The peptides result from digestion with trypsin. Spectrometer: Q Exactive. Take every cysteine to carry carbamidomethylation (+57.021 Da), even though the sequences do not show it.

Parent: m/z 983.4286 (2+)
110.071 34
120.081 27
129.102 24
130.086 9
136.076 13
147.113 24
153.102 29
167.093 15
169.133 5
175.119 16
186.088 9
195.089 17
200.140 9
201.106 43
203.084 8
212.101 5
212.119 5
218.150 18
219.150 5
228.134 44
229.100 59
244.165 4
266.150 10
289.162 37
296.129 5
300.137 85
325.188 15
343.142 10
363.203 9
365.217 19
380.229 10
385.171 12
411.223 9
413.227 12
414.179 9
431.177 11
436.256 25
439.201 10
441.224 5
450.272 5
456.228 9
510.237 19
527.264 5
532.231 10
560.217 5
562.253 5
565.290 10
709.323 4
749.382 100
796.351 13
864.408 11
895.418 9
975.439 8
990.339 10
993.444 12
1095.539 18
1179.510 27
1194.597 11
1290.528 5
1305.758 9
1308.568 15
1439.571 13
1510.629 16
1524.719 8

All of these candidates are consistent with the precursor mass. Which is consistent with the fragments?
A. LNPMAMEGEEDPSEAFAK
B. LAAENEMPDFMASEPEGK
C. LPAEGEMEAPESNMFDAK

Result: A, LNPMAMEGEEDPSEAFAK. The b and y ions that match come to 15 for A, 1 for B and 3 for C.

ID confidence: high, 99%
Peak identities:
749.382	y7
300.137	PMA internal
229.100	PM internal
228.134	b2
201.106	PM-CO internal
120.081	imm F
1179.510	y11
436.256	y4
129.102	y1-H2O
147.113	y1
510.237	b5-NH3
365.217	y3
218.150	y2
1510.629	y14
1308.568	y12
325.188	b3
385.171	PSEA internal
993.444	y9
864.408	y8
431.177	PMAM internal
565.290	y5
343.142	NPM internal
439.201	b4-NH3
200.140	a2
130.086	y1-NH3
414.179	NPMA internal
456.228	b4
975.439	y9-H2O
203.084	MA internal
527.264	b5
1290.528	y12-H2O
560.217	PMAME internal
212.101	NP internal